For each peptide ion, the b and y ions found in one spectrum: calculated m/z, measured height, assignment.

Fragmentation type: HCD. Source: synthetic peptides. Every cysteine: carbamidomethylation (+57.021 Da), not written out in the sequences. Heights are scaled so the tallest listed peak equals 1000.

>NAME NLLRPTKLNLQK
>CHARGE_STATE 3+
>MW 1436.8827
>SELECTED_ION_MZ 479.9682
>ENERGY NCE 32
Peak  ProductMz  Relative  ion
1  138.089  18  y2++
2  147.113  157  y1
3  228.134  182  b2
4  249.163  10  b4++
5  275.171  89  y2
6  308.195  22  y5++
7  341.218  48  b3
8  372.242  14  y6++
9  388.255  87  y3
10  412.261  13  b7++
11  422.766  6  y7++
12  468.803  56  b8++
13  471.293  48  y8++
14  497.319  40  b4
15  502.298  187  y4
16  525.825  14  b9++
17  549.343  118  y9++
18  582.367  31  b10++
19  594.372  27  b5
20  605.885  1000  y10++
21  615.382  188  y5
22  646.396  22  b11++
23  662.427  217  y11++
24  695.420  30  b6
25  743.477  20  y6
26  823.515  84  b7
27  844.525  8  y7
28  936.599  54  b8
29  941.578  58  y8

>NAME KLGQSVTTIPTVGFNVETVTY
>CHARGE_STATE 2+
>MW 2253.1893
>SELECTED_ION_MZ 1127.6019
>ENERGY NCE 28
Peak  ProductMz  Relative  ion
1  182.081  12  y1
2  242.186  5  b2
3  283.129  104  y2
4  382.197  16  y3
5  427.266  12  b4
6  483.245  20  y4
7  514.298  15  b5
8  612.288  22  y5
9  613.361  102  b12++
10  613.367  102  b6
11  641.872  26  b13++
12  711.356  9  y6
13  714.414  51  b7
14  772.428  86  b15++
15  815.462  101  b8
16  821.962  211  b16++
17  825.399  9  y7
18  886.483  35  b17++
19  928.546  1000  b9
20  937.007  44  b18++
21  986.541  17  b19++
22  1025.599  12  b10
23  1029.489  15  y9
24  1037.065  31  b20++
25  1126.647  51  b11
26  1128.557  16  y10
27  1225.715  148  b12
28  1282.737  25  b13
29  1326.658  156  y12
30  1429.805  25  b14

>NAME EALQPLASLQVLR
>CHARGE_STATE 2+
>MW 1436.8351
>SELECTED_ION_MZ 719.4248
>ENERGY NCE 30
Peak  ProductMz  Relative  ion
1  175.119  27  y1
2  201.087  126  b2
3  288.203  16  y2
4  314.171  65  b3
5  387.271  16  y3
6  442.230  28  b4
7  498.814  81  y9++
8  515.330  25  y4
9  539.282  3  b5
10  562.843  2  y10++
11  628.414  24  y5
12  652.366  4  b6
13  715.446  93  y6
14  786.483  108  y7
15  899.567  52  y8
16  996.620  1000  y9
17  1124.679  61  y10
18  1237.763  9  y11

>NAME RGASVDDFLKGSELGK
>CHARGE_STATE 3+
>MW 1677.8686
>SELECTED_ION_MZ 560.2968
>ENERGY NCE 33
Peak  ProductMz  Relative  ion
1  147.113  232  y1
2  159.113  5  y3++
3  204.134  452  y2
4  236.137  3  b5++
5  285.167  16  b3
6  293.651  26  b6++
7  317.218  235  y3
8  351.164  19  b7++
9  359.708  261  y7++
10  372.199  86  b4
11  416.250  115  y8++
12  424.698  21  b8++
13  446.261  32  y4
14  471.267  124  b5
15  481.241  8  b9++
16  489.785  265  y9++
17  533.293  66  y5
18  545.288  17  b10++
19  547.298  242  y10++
20  573.799  75  b11++
21  586.294  393  b6
22  590.314  836  y6
23  604.812  18  y11++
24  617.315  57  b12++
25  654.346  5  y12++
26  681.836  148  b13++
27  697.862  7  y13++
28  701.321  1000  b7
29  718.409  552  y7
30  733.380  4  y14++
31  738.378  36  b14++
32  761.891  14  y15++
33  766.889  40  b15++
34  831.493  131  y8
35  848.390  519  b8
36  961.474  462  b9
37  1089.569  21  b10
38  1093.589  9  y10
39  1146.590  14  b11
40  1208.616  11  y11
41  1394.716  2  y13